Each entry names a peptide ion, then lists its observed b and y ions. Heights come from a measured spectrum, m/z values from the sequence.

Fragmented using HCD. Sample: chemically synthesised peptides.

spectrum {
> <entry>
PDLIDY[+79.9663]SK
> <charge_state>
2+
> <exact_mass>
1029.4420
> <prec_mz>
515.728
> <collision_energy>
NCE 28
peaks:
147.113 <4> <y1>
213.087 <100> <b2>
234.145 <8> <y2>
326.171 <56> <b3>
439.255 <6> <b4>
477.174 <29> <y3>
554.282 <7> <b5>
592.201 <87> <y4>
705.286 <87> <y5>
797.312 <1> <b6>
818.370 <85> <y6>
933.396 <93> <y7>
}

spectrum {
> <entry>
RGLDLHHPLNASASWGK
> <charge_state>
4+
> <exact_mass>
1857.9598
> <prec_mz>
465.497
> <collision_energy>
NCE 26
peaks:
147.113 <6> <y1>
204.134 <23> <y2>
239.126 <6> <y4^2>
274.645 <4> <y5^2>
318.161 <5> <y6^2>
346.696 <3> <b6^2>
347.198 <5> <b9^3>
353.680 <2> <y7^2>
385.212 <47> <b10^3>
390.214 <26> <y3>
408.891 <16> <b11^3>
415.225 <47> <b7^2>
437.902 <4> <b12^3>
442.241 <44> <b4>
463.751 <17> <b8^2>
467.243 <3> <y9^2>
473.249 <3> <y13^3>
477.246 <65> <y4>
515.769 <3> <y10^2>
520.293 <39> <b9^2>
548.283 <76> <y5>
549.286 <23> <y15^3>
555.325 <6> <b5>
577.315 <100> <b10^2>
584.299 <2> <y11^2>
612.833 <49> <b11^2>
635.315 <62> <y6>
656.349 <7> <b12^2>
691.868 <2> <b13^2>
692.384 <36> <b6>
706.352 <17> <y7>
735.384 <2> <b14^2>
820.395 <13> <y8>
829.443 <24> <b7>
}

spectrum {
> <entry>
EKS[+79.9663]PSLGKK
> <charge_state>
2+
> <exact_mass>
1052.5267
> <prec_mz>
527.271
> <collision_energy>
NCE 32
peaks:
147.113 <76> <y1>
258.145 <33> <b2>
275.208 <13> <y2>
315.203 <5> <y6^2>
332.229 <26> <y3>
445.313 <13> <y4>
462.749 <11> <y8^2>
532.345 <8> <y5>
629.398 <100> <y6>
796.396 <27> <y7>
907.428 <6> <b8>
}

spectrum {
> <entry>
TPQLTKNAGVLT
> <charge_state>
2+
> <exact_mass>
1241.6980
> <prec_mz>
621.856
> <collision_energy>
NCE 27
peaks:
120.066 <12> <y1>
199.108 <14> <b2>
233.150 <71> <y2>
327.166 <9> <b3>
332.218 <1> <y3>
389.239 <1> <y4>
427.740 <2> <b8^2>
440.250 <22> <b4>
456.251 <14> <b9^2>
460.277 <1> <y5>
505.785 <75> <b10^2>
522.806 <6> <y10^2>
541.298 <17> <b5>
562.327 <74> <b11^2>
571.332 <50> <y11^2>
574.320 <1> <y6>
669.393 <6> <b6>
702.414 <8> <y7>
783.436 <5> <b7>
803.462 <25> <y8>
854.473 <8> <b8>
911.495 <24> <b9>
916.546 <16> <y9>
1010.563 <100> <b10>
1044.605 <11> <y10>
1123.647 <8> <b11>
}

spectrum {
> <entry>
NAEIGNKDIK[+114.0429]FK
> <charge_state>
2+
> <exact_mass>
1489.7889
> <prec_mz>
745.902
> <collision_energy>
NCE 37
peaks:
147.113 <22> <y1>
186.087 <100> <b2>
294.181 <35> <y2>
315.130 <97> <b3>
428.214 <5> <b4>
446.766 <2> <y6^2>
503.788 <6> <y7^2>
532.298 <11> <y8^2>
536.319 <59> <y3>
588.840 <13> <y9^2>
649.403 <33> <y4>
653.362 <8> <y10^2>
688.880 <8> <y11^2>
764.430 <28> <y5>
842.400 <13> <b8>
892.525 <16> <y6>
955.484 <7> <b9>
1006.568 <13> <y7>
1063.589 <67> <y8>
1176.674 <24> <y9>
1197.622 <3> <b10>
1305.716 <8> <y10>
}

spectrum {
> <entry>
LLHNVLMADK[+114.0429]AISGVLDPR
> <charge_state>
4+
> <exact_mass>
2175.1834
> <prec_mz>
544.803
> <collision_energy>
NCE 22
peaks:
175.119 <6> <y1>
227.175 <10> <b2>
250.645 <14> <y4^2>
272.172 <100> <y2>
345.719 <10> <b6^2>
372.206 <6> <y7^2>
387.199 <16> <y3>
411.239 <6> <b7^2>
446.757 <5> <b8^2>
464.267 <5> <y9^2>
500.283 <43> <y4>
507.613 <4> <b13^3>
526.620 <11> <b14^3>
577.346 <28> <b5>
599.351 <8> <y5>
642.849 <18> <y11^2>
656.373 <32> <y6>
660.858 <15> <b11^2>
678.367 <30> <y12^2>
688.374 <12> <y18^3>
690.430 <27> <b6>
717.400 <16> <b12^2>
743.405 <21> <y7>
743.888 <28> <y13^2>
760.916 <35> <b13^2>
789.427 <37> <b14^2>
821.470 <11> <b7>
838.961 <24> <b15^2>
856.489 <6> <y8>
892.507 <6> <b8>
}

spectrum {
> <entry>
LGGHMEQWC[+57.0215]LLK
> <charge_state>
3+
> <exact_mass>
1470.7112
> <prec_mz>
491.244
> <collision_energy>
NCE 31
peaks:
147.113 <44> <y1>
171.113 <6> <b2>
260.197 <38> <y2>
267.159 <1> <y4^2>
313.142 <4> <b6^2>
360.199 <2> <y5^2>
365.193 <12> <b4>
373.281 <20> <y3>
377.171 <3> <b7^2>
470.211 <4> <b8^2>
496.234 <9> <b5>
533.312 <44> <y4>
550.226 <5> <b9^2>
622.799 <38> <y9^2>
625.276 <15> <b6>
651.310 <10> <y10^2>
663.310 <3> <b11^2>
679.821 <100> <y11^2>
719.391 <34> <y5>
753.335 <15> <b7>
847.449 <13> <y6>
939.414 <3> <b8>
976.492 <27> <y7>
1099.445 <12> <b9>
1107.533 <26> <y8>
1212.529 <5> <b10>
}

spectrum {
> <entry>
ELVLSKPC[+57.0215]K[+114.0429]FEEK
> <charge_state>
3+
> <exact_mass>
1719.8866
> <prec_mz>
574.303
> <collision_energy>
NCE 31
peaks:
147.113 <9> <y1>
243.134 <26> <b2>
276.155 <9> <y2>
342.202 <4> <b3>
405.198 <3> <y3>
526.247 <38> <y7^2>
552.266 <5> <y4>
590.295 <33> <y8^2>
633.811 <82> <y9^2>
690.353 <100> <y10^2>
739.887 <57> <y11^2>
794.404 <4> <y5>
796.429 <2> <y12^2>
954.435 <3> <y6>
1051.488 <68> <y7>
1179.583 <2> <y8>
1266.615 <3> <y9>
}

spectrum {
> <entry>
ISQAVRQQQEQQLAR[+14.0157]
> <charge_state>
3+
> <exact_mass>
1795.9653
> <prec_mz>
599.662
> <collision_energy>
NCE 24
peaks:
189.135 <2> <y1>
201.123 <15> <b2>
260.172 <4> <y2>
329.182 <4> <b3>
373.256 <6> <y3>
400.219 <8> <b4>
456.257 <3> <b8^2>
499.287 <3> <b5>
501.314 <9> <y4>
520.286 <7> <b9^2>
571.799 <1> <y9^2>
584.807 <7> <b10^2>
629.373 <13> <y5>
648.836 <3> <b11^2>
649.850 <28> <y10^2>
655.389 <2> <b6>
699.384 <34> <y11^2>
712.866 <4> <b12^2>
734.903 <78> <y12^2>
758.416 <14> <y6>
783.447 <2> <b7>
798.932 <77> <y13^2>
842.448 <100> <y14^2>
886.474 <5> <y7>
911.506 <3> <b8>
1039.564 <2> <b9>
1168.607 <1> <b10>
}

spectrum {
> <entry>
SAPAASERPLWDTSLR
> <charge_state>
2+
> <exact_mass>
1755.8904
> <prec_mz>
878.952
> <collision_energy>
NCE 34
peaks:
159.076 <7> <b2>
175.119 <43> <y1>
256.129 <10> <b3>
288.203 <4> <y2>
327.166 <9> <b4>
375.235 <3> <y3>
398.203 <3> <b5>
476.283 <100> <y4>
572.317 <18> <y9^2>
591.310 <8> <y5>
636.838 <1> <y10^2>
680.354 <2> <y11^2>
715.873 <1> <y12^2>
770.379 <13> <b8>
777.389 <7> <y6>
791.897 <7> <b15^2>
799.918 <19> <y14^2>
835.436 <4> <y15^2>
890.473 <4> <y7>
980.516 <3> <b10>
987.526 <48> <y8>
1166.595 <3> <b11>
1281.622 <62> <b12>
1469.702 <4> <b14>
1582.786 <9> <b15>
}

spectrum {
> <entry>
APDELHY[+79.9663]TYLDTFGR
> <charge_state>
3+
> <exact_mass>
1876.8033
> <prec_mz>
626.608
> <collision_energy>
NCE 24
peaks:
169.097 <10> <b2>
175.119 <15> <y1>
354.687 <10> <y6^2>
379.209 <12> <y3>
453.673 <10> <b7^2>
480.257 <40> <y4>
504.197 <44> <b8^2>
585.729 <44> <b9^2>
595.283 <100> <y5>
642.271 <12> <b10^2>
699.784 <29> <b11^2>
708.367 <85> <y6>
855.364 <90> <y13^2>
871.431 <15> <y7>
903.890 <42> <y14^2>
1170.450 <19> <b9>
}

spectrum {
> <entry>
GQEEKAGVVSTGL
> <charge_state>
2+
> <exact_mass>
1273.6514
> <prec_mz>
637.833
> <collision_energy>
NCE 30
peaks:
132.102 <37> <y1>
186.087 <65> <b2>
189.123 <100> <y2>
290.171 <62> <y3>
315.130 <22> <b3>
377.203 <38> <y4>
400.201 <8> <b8^2>
444.173 <14> <b4>
449.735 <11> <b9^2>
476.271 <11> <y5>
493.251 <4> <b10^2>
572.267 <16> <b5>
643.305 <19> <b6>
700.326 <15> <b7>
703.398 <5> <y8>
799.394 <75> <b8>
831.493 <8> <y9>
898.463 <72> <b9>
960.536 <14> <y10>
985.495 <28> <b10>
1086.543 <10> <b11>
1089.579 <27> <y11>
1143.564 <8> <b12>
}

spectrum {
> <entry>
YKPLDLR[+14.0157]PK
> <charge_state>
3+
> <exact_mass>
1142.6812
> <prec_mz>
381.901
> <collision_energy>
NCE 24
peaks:
244.166 <3> <y2>
264.187 <33> <y4^2>
292.166 <8> <b2>
321.700 <1> <y5^2>
378.242 <2> <y6^2>
414.282 <4> <y3>
426.769 <100> <y7^2>
490.816 <9> <y8^2>
527.366 <8> <y4>
617.329 <5> <b5>
642.393 <24> <y5>
755.477 <12> <y6>
852.530 <1> <y7>
}

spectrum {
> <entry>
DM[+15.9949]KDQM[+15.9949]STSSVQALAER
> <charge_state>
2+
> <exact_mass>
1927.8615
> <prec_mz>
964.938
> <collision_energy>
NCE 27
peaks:
175.119 <16> <y1>
263.070 <17> <b2>
304.162 <11> <y2>
375.199 <34> <y3>
391.165 <11> <b3>
488.283 <17> <y4>
506.192 <25> <b4>
559.320 <23> <y5>
634.250 <10> <b5>
687.378 <30> <y6>
781.286 <7> <b6>
786.447 <9> <y7>
833.907 <53> <y15^2>
868.318 <4> <b7>
873.479 <18> <y8>
907.425 <100> <y16^2>
960.511 <27> <y9>
969.365 <4> <b8>
1056.397 <2> <b9>
1061.559 <20> <y10>
1148.591 <36> <y11>
1242.498 <6> <b11>
1295.626 <17> <y12>
1370.556 <5> <b12>
1423.685 <19> <y13>
1441.593 <4> <b13>
1538.712 <21> <y14>
1625.715 <3> <b15>
1754.757 <5> <b16>
}